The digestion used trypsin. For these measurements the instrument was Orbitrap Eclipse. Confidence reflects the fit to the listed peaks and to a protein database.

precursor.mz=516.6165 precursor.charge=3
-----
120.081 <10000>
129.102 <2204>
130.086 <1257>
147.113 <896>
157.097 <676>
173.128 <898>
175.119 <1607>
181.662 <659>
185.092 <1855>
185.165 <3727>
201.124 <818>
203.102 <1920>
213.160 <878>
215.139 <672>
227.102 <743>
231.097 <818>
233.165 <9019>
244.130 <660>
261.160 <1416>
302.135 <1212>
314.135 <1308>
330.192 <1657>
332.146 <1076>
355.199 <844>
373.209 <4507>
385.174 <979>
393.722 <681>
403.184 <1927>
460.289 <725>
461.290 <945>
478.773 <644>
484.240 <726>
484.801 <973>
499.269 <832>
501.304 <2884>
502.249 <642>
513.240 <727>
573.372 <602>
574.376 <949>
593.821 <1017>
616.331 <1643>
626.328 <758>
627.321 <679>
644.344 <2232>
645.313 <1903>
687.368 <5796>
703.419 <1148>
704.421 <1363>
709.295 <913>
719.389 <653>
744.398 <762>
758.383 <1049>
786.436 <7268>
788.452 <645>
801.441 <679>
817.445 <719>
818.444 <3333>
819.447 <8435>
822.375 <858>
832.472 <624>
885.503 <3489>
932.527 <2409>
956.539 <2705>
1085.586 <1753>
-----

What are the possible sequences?
1. FLTTEAVVADKPEK: 99%

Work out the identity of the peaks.
y1 +K 147.113 | y3 +PE 373.209 | y4 +K 501.304 | y5 +D 616.331 | y6 +A 687.368 | y7 +V 786.436 | y7++ 393.722 | y8 +V 885.503 | y9 +A 956.539 | y9++ 478.773 | y10 +E 1085.586 | y11++ +T 593.821 | y12++ +T 644.344 | b2 +FL 261.160 | y1-H2O 129.102 | y1-NH3 130.086 | y3-H2O 355.199 | b7-H2O 744.398 | a2 233.165 | TT-H2O internal 185.092 | TT internal 203.102 | LT internal 215.139 | PE internal 227.102 | TE internal 231.097 | DK internal 244.130 | TEA internal 302.135 | TTE-H2O internal 314.135 | TTE internal 332.146 | TTEA internal 403.184 | immonium F 120.081

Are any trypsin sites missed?
Zero missed sites.

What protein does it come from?
Chaperonin GroEL 2 (groEL2, P9WPE7), residues 511 to 524.